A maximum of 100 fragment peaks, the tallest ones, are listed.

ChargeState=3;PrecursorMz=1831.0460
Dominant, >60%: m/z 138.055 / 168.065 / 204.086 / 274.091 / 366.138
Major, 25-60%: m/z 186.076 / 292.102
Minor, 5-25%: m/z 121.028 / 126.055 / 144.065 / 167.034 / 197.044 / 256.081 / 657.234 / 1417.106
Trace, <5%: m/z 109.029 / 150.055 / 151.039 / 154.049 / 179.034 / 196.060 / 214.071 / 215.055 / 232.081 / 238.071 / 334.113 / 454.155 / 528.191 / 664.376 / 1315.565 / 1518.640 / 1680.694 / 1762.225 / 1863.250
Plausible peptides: no peptide assigned
Neutral mass: 5490.116 Da

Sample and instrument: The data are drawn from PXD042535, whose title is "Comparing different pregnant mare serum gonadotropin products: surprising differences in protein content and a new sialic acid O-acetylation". Sample species: Equus caballus. Conditions of this sample: material: pregnant mare serum gonadotropin product; product: company D. The protease used was trypsin. Tandem mass spectra were obtained on Q Exactive.